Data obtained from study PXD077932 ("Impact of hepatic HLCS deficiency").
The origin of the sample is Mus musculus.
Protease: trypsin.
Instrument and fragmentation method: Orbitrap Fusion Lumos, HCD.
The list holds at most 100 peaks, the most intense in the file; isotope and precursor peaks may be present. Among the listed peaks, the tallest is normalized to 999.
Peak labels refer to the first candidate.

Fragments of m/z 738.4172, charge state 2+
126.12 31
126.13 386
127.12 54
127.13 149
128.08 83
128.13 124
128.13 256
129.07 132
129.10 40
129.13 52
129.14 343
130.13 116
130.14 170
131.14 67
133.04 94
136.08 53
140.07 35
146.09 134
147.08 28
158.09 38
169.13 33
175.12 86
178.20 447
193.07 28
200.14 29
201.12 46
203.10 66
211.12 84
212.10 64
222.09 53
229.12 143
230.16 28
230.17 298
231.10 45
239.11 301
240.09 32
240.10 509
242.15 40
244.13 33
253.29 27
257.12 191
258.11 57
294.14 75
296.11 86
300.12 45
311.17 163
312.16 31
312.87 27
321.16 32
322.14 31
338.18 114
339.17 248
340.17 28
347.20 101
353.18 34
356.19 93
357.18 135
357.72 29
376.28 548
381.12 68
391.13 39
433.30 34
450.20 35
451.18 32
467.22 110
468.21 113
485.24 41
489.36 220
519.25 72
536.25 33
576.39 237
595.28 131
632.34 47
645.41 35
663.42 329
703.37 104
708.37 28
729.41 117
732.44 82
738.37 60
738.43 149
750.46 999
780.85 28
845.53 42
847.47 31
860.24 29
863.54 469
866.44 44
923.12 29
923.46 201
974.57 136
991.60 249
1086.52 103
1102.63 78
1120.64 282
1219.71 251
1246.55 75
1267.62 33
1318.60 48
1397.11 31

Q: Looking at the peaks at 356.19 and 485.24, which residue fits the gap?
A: A residue mass of 129.04, that of glutamate (E), matches the observed gap of 129.05.

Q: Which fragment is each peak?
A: 376.28 y1+ +K[+229.1629], 489.36 y2+ +L, 576.39 y3+ +S, 663.42 y4+ +S, 750.46 y5+ +S, 863.54 y6+ +L, 991.60 y7+ +Q, 1120.64 y8+ +E, 1219.71 y9+ +V, 257.12 b2+ +QQ, 356.19 b3+ +V, 485.24 b4+ +E, 645.41 y4-H2O+, 732.44 y5-H2O+, 845.53 y6-H2O+, 974.57 y7-NH3+, 1102.63 y8-H2O+, 239.11 b2-H2O+, 240.10 b2-NH3+, 338.18 b3-H2O+, 339.17 b3-NH3+, 467.22 b4-H2O+, 468.21 b4-NH3+, 595.28 b5-H2O+, 708.37 b6-H2O+, 729.41 precursor-H2O++, 201.12 int. LS, 229.12 int. VE, 242.15 int. QL, 258.11 int. EQ, 357.18 int. QVE, 230.17 whole tag, 126.12 tag reporter, 126.13 tag reporter, 127.12 tag reporter, 127.13 tag reporter, 128.13 tag reporter, 128.13 tag reporter, 129.13 tag reporter, 129.14 tag reporter, 130.13 tag reporter, 130.14 tag reporter, 131.14 tag reporter, 340.17 b3-NH3+ 13C

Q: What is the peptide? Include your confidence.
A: QQVEQLSSSLK[+229.1629] (prob. 0.99)

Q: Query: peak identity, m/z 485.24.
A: It is b4+ at m/z 485.24: the first 4 residues (QQVE), charge 1+.

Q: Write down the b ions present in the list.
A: b2, b3 and b4.

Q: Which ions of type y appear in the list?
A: y1, y2, y3, y4, y5, y6, y7, y8 and y9.

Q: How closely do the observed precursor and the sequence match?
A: From the calculated m/z, 738.4170, an error of +0.3 ppm follows.